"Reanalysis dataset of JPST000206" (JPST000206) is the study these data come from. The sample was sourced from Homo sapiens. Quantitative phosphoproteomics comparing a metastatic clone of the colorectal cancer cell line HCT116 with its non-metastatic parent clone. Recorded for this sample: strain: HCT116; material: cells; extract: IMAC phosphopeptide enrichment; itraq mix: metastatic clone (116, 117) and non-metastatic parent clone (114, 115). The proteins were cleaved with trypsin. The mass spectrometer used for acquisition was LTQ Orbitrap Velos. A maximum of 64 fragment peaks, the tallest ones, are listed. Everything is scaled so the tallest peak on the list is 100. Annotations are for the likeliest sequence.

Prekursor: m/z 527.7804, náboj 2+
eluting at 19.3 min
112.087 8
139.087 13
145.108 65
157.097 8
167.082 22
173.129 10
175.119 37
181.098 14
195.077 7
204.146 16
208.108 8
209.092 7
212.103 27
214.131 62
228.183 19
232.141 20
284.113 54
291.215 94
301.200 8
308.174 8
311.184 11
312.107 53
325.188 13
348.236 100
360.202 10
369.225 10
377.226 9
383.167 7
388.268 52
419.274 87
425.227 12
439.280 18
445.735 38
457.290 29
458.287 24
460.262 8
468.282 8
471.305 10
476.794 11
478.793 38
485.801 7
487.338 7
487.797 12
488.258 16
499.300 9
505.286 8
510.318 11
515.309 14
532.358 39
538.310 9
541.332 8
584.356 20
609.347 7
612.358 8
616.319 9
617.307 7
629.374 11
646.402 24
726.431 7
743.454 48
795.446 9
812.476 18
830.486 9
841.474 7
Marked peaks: {"y1": 291.215, "y2": 348.236, "y3": 419.274, "y4": 532.358, "y5": 646.402, "y6": 743.454, "b1": 312.107, "y5-NH3": 629.374, "y6-NH3": 726.431, "b2-H3PO4": 311.184, "b3-H3PO4": 425.227, "b4-H3PO4": 538.310, "b5-H3PO4": 609.347, "a1": 284.113, "precursor-H3PO4^2+": 478.793, "internal-PN": 212.103, "internal-PNL": 325.188, "cleaved tag": 145.108}
Assignment: [iTRAQ4plex]-S[Phospho]PNLAGK[iTRAQ4plex] 0.99
Explained intensity: 51% | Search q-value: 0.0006 | Organism: Homo sapiens | Measured neutral mass: 1053.546 Da